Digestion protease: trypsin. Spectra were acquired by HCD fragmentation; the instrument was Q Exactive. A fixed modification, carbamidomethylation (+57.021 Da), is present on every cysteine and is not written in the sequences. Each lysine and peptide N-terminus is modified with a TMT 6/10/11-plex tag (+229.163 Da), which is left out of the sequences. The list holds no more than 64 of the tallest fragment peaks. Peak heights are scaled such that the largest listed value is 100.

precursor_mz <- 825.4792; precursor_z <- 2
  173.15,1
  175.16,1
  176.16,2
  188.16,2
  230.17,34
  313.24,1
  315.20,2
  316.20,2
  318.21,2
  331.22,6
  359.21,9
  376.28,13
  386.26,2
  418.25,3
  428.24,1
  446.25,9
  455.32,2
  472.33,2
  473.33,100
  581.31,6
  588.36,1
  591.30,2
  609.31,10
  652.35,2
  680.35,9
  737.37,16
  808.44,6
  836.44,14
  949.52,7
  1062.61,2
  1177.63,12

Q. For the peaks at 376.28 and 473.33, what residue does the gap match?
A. The spacing comes out at 97.05. That corresponds to proline (P), residue mass 97.05.

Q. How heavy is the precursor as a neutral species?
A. 1648.944 Da = 2 × (m/z − 1.00728).

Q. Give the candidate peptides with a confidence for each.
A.
- ESYAGVILDPK - very strong, 99%

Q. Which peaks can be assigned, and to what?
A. 376.28 = y1+, 473.33 = y2+, 588.36 = y3+, 359.21 = b1+, 446.25 = b2+, 609.31 = b3+, 680.35 = b4+, 737.37 = b5+, 836.44 = b6+, 949.52 = b7+, 1062.61 = b8+, 1177.63 = b9+, 455.32 = y2-H2O+, 428.24 = b2-H2O+, 591.30 = b3-H2O+, 331.22 = a1+, 418.25 = a2+, 581.31 = a3+, 652.35 = a4+, 808.44 = a6+, 230.17 = cleaved tag

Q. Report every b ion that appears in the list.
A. b1, b2, b3, b4, b5, b6, b7, b8 and b9.

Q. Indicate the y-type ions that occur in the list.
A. y1, y2 and y3.

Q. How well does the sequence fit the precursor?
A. m/z calculated: 825.4794. Resulting error: -0.2 ppm.